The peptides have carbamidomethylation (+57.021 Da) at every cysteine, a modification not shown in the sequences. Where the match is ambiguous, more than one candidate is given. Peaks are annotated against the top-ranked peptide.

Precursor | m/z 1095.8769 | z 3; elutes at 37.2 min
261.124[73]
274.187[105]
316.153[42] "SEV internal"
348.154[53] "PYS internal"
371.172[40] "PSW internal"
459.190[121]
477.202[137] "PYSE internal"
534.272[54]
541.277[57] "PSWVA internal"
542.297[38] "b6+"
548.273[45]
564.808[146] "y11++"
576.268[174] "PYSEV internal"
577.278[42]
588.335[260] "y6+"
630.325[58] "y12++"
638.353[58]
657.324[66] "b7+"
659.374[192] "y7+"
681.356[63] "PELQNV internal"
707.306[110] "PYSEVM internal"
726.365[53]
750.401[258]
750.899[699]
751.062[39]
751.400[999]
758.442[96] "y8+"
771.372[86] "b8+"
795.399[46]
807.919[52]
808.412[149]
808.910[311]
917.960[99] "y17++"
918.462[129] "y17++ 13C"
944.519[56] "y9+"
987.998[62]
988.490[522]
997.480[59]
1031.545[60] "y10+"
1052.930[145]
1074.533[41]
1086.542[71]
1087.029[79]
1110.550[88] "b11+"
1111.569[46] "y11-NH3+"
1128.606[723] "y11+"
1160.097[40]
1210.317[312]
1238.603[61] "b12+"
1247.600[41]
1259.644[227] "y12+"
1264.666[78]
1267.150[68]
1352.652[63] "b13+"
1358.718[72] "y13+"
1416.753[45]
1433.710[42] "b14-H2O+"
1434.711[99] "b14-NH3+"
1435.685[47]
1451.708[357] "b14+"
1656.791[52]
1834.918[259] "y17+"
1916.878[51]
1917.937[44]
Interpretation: AASAQLDNPELQNVPYSEVMPSWVAPLSSGK, 99%
PTMs: none
Molecular formula: C145H225N37O48S
Mass error: +2.0 ppm
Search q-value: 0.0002
Protein: GAF domain protein (MXAN_2370, Q1D9T3)
Location: 58-88
Organism: Myxococcus xanthus

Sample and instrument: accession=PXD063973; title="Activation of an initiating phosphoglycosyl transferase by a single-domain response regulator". The sample analysed here came from Myxococcus xanthus DK 1622. The sample: strain: DK1622 background; material: cells. Protease: trypsin. Spectra were recorded on Orbitrap Exploris 480 using HCD fragmentation.